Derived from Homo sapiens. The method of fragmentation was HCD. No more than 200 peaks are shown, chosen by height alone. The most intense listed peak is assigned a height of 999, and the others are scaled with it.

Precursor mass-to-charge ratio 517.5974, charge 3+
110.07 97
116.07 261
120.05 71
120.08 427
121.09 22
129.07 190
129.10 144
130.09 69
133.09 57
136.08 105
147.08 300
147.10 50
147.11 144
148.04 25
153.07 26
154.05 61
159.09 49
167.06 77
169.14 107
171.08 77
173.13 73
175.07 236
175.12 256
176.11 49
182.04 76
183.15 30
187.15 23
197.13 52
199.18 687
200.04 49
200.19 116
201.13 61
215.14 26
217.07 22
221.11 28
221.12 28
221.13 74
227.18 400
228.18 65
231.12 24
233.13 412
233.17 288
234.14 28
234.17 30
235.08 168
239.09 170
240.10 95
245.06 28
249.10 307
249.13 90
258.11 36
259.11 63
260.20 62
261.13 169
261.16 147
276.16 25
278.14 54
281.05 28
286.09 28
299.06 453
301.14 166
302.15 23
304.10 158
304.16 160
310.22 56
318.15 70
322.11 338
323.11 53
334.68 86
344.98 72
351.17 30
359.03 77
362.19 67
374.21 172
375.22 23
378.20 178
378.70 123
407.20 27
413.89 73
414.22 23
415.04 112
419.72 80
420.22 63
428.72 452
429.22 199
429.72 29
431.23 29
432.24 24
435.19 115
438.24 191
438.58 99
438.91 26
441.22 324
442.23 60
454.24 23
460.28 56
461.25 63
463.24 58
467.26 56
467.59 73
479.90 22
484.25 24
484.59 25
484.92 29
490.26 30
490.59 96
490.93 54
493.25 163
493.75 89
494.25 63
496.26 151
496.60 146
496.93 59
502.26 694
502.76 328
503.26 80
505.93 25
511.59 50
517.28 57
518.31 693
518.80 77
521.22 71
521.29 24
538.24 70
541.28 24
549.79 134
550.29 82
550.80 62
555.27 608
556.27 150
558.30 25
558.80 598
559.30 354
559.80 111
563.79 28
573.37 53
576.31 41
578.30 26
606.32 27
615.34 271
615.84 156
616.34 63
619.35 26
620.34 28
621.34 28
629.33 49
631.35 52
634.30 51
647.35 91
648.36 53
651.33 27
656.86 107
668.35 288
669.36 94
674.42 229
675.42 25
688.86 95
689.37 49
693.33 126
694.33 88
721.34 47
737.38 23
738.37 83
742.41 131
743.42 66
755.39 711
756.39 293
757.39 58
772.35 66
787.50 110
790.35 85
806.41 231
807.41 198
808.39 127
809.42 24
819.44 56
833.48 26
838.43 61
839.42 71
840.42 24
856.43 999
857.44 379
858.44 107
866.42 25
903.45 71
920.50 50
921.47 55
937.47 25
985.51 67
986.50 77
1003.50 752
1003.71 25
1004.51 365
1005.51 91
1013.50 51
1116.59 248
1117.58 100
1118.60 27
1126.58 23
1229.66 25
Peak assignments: 175.12 -> y1 +R; 304.16 -> y2 +E; 441.22 -> y3 +H; 221.12 -> y3^2; 555.27 -> y4 +N; 278.14 -> y4^2; 668.35 -> y5 +L; 334.68 -> y5^2; 755.39 -> y6 +S; 378.20 -> y6^2; 856.43 -> y7 +T; 428.72 -> y7^2; 1003.50 -> y8 +F; 502.26 -> y8^2; 1116.59 -> y9 +L; 558.80 -> y9^2; 615.34 -> y10^2 +I; 688.86 -> y11^2 +M(+15.99); 175.07 -> b2 +SS; 322.11 -> b3 +M(+15.99); 435.19 -> b4 +I; 538.24 -> y4-NH3; 738.37 -> y6-NH3; 838.43 -> y7-H2O; 419.72 -> y7-H2O^2; 493.25 -> y8-H2O^2; 549.79 -> y9-H2O^2; 656.86 -> y11-CH4SO^2; 258.11 -> b3-CH4SO; 304.10 -> b3-H2O; 631.35 -> b6-CH4SO; 147.08 -> a2; 407.20 -> a4; 496.26 -> p-CH4SO^3; 511.59 -> p-H2O^3; 173.13 -> internal SL-CO; 199.18 -> internal IL-CO; 201.13 -> internal SL; 217.07 -> internal SM(+15.99)-H2O; 221.13 -> internal FT-CO; 227.18 -> internal IL; 231.12 -> internal FT-H2O; 233.13 -> internal M(+15.99)I-CO; 233.17 -> internal LF-CO; 235.08 -> internal SM(+15.99); 249.13 -> internal FT; 261.13 -> internal M(+15.99)I; 261.16 -> internal LF; 374.21 -> internal M(+15.99)IL; 110.07 -> imm H; 120.08 -> imm F; 121.09 -> imm F+i; 200.19 -> internal IL-CO+i; 228.18 -> internal IL+i; 234.14 -> internal M(+15.99)I-CO+i; 234.17 -> internal LF-CO+i; 323.11 -> b3+i; 375.22 -> internal M(+15.99)IL+i; 378.70 -> y6^2+i; 420.22 -> y7-H2O^2+i; 429.22 -> y7^2+i; 429.72 -> y7^2+2i; 442.23 -> y3+i; 493.75 -> y8-H2O^2+i; 496.60 -> p-CH4SO^3+i; 496.93 -> p-CH4SO^3+2i; 502.76 -> y8^2+i; 503.26 -> y8^2+2i; 550.29 -> y9-H2O^2+i; 550.80 -> y9-H2O^2+2i; 556.27 -> y4+i; 559.30 -> y9^2+i; 559.80 -> y9^2+2i; 615.84 -> y10^2+i; 616.34 -> y10^2+2i; 669.36 -> y5+i; 689.37 -> y11^2+i; 756.39 -> y6+i; 757.39 -> y6+2i; 857.44 -> y7+i; 858.44 -> y7+2i; 1004.51 -> y8+i; 1005.51 -> y8+2i; 1117.58 -> y9+i
Best match: SSM(+15.99)ILFTSLNHER
P(correct): 99%
Close rivals: n/a
Modified residues: oxidation on M3
Elemental formula: C66H107N19O22S
Monoisotopic mass: 1549.7559 Da
Intensity explained: 65%
Source protein: Ataxin-10 (ATXN10, Q9UBB4)
Protein positions: 177-189
Organism: Homo sapiens
Precursor neutral mass: 1549.770 Da
Residues whose order the peaks leave open: none